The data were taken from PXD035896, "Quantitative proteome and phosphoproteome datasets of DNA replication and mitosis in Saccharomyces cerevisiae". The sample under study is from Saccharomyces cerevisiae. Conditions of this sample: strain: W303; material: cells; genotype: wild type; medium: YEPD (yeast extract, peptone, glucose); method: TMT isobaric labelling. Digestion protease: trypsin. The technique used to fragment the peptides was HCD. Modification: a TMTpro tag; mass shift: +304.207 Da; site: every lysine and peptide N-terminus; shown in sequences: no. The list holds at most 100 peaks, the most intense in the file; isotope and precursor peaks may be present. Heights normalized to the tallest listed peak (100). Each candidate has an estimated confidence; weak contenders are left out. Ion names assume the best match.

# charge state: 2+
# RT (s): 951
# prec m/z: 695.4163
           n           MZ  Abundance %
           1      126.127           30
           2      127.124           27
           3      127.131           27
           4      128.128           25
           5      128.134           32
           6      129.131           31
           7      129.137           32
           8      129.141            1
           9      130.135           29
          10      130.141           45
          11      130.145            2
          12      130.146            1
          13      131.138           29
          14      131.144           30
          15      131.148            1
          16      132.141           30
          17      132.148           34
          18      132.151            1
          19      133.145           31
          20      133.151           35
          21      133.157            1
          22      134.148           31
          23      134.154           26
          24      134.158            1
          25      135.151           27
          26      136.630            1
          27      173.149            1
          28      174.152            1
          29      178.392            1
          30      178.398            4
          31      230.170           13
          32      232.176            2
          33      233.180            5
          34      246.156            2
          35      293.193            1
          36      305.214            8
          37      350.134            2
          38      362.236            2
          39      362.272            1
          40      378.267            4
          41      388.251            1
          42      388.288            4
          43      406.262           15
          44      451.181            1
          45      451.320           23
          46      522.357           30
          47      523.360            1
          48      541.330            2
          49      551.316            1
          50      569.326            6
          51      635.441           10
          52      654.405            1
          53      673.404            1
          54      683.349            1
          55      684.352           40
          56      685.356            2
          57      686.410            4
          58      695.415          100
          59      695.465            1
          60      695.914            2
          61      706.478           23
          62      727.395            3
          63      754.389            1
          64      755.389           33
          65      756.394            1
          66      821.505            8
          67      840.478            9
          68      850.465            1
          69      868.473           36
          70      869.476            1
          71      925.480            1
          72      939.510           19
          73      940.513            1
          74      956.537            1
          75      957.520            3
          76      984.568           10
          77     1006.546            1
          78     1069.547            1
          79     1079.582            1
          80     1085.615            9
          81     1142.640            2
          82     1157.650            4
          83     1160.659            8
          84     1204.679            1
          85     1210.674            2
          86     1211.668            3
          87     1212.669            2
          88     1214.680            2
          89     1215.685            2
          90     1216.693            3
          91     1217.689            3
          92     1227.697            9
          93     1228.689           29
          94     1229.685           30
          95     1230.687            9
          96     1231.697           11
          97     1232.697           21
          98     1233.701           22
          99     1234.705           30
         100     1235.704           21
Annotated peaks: reporter ion (126.127), reporter ion (127.124), reporter ion (127.131), reporter ion (128.128), reporter ion (128.134), reporter ion (129.131), reporter ion (129.137), reporter ion (129.141), reporter ion (130.135), reporter ion (130.141), reporter ion (130.145), reporter ion (130.146), reporter ion (131.138), reporter ion (131.144), reporter ion (131.148), reporter ion (132.141), reporter ion (132.148), reporter ion (132.151), reporter ion (133.145), reporter ion (133.151), reporter ion (133.157), reporter ion (134.148), reporter ion (134.154), reporter ion (134.158), reporter ion (135.151), whole tag (305.214), int. YDA (350.134), a_1 (378.267), b_1 (406.262), y_1 (451.320), y_2 (522.357), y_2 iso1 (523.360), a_2 (541.330), b_2-18 (551.316), b_2 (569.326), y_3 (635.441), b_3 (684.352), b_3 iso1 (685.356), prec-18(2+) (686.410), prec(2+) (695.415), prec(2+) iso1 (695.914), y_4 (706.478), a_4 (727.395), b_4 (755.389), b_4 iso1 (756.394), y_5 (821.505), a_5 (840.478), b_5-18 (850.465), b_5 (868.473), b_5 iso1 (869.476), b_6 (939.510), b_6 iso1 (940.513), y_6 (984.568)
Leading candidate: TYDAIAK
Chance of being right: 0.99
PTMs: only the fixed ones
Elemental formula: C51[13C]14H106N10[15N]4O18
Intensity explained: 78%
Bond coverage: 6 of 6
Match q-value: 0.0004
Source protein: Glycerol-1-phosphate phosphohydrolase 1 (GPP1, P41277)
Protein positions: 58-64
Organism: Saccharomyces cerevisiae
Observed mass: 1388.818 Da
Residues the ladder does not order: none